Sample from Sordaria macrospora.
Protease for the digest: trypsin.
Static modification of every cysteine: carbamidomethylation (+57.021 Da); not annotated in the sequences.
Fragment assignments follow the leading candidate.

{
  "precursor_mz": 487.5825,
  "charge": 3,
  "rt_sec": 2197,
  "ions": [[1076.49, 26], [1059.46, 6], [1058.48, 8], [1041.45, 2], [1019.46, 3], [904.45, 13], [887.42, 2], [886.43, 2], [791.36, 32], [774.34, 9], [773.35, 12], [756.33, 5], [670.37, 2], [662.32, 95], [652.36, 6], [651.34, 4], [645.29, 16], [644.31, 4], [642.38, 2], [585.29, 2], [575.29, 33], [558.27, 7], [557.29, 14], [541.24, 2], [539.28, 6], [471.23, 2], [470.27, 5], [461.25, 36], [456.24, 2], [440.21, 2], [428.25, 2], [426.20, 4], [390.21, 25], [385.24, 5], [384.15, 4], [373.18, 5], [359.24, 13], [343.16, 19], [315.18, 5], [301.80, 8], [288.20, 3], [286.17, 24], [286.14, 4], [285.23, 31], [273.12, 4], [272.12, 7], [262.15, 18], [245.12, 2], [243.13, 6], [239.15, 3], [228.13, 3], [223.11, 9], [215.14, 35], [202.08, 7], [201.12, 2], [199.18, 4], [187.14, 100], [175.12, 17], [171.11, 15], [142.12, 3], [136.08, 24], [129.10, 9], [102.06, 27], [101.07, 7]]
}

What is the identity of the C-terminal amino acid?
R, arginine.

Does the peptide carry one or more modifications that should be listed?
No modifications to list.

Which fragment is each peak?
175.12 (y1 +R); 262.15 (y2 +S); 390.21 (y3 +Q); 461.25 (y4 +A); 575.29 (y5 +N); 662.32 (y6 +S); 791.36 (y7 +E); 904.45 (y8 +L); 1076.49 (y10 +GD); 215.14 (b2 +TI); 286.17 (b3 +A); 385.24 (b4 +V); 557.29 (b6 +GD); 670.37 (b7 +L); 245.12 (y2-NH3); 373.18 (y3-NH3); 558.27 (y5-NH3); 644.31 (y6-H2O); 645.29 (y6-NH3); 773.35 (y7-H2O); 774.34 (y7-NH3); 886.43 (y8-H2O); 887.42 (y8-NH3); 1058.48 (y10-H2O); 1059.46 (y10-NH3); 539.28 (b6-H2O); 652.36 (b7-H2O); 187.14 (a2); 642.38 (a7); 171.11 (int AV); 202.08 (int SN); 228.13 (int AVG); 243.13 (int LE); 272.12 (int VGD); 273.12 (int SNA); 286.14 (int GDL); 343.16 (int AVGD); 101.07 (immonium Q); 102.06 (immonium E)

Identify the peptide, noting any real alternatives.
TIAVGDLESNAQSR
Match probability: 0.99
Competing matches: -

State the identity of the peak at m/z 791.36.
m/z 791.36 is labelled y7, which refers to the last 7 residues (ESNAQSR), charge 1+.

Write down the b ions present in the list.
b2, b3, b4, b6 and b7.

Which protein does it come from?
HECT-type E3 ubiquitin transferase (SMACR_06263, A0A8S8ZDN5), residues 1407 to 1420.

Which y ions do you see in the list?
y1, y2, y3, y4, y5, y6, y7, y8 and y10.